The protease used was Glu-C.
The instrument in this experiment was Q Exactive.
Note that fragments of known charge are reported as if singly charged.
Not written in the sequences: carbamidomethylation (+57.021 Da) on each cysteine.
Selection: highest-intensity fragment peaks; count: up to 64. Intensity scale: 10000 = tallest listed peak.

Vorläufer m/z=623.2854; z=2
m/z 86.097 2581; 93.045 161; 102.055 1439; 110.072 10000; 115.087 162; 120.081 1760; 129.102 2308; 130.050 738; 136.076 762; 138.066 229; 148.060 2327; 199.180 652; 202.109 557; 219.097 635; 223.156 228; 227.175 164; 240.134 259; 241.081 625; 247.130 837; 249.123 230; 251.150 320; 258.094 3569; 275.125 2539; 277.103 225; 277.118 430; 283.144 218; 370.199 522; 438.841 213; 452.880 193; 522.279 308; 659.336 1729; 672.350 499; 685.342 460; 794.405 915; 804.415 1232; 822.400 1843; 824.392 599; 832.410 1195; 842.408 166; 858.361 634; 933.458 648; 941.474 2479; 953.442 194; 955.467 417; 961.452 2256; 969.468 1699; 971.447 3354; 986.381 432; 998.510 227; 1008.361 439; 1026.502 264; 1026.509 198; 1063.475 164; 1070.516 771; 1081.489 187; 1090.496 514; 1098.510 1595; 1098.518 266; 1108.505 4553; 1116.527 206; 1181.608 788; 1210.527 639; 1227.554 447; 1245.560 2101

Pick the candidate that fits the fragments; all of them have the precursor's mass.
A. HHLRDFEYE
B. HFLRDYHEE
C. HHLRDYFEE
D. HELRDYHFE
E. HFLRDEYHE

Answer: C, HHLRDYFEE. Looking at matched b and y ions, we get 7 for A, 7 for B, 10 for C, 3 for D and 4 for E.

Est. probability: 99%
Fragment annotation:
148.060  y_1
277.103  y_2
858.361  y_6
971.447  y_7
1108.505  y_8
275.125  b_2
659.336  b_5
822.400  b_6
969.468  b_7
1098.510  b_8
130.050  y_1-H2O
953.442  y_7-H2O
1090.496  y_8-H2O
370.199  b_3-H2O
1081.489  b_8-NH3
247.130  a_2
794.405  a_6
941.474  a_7
1070.516  a_8
1245.560  parent
223.156  internal-HL-CO
249.123  internal-FE-CO
251.150  internal-HL
277.118  internal-FE
522.279  internal-HLRD
86.097  imm. L/I
102.055  imm. E
110.072  imm. H
120.081  imm. F
136.076  imm. Y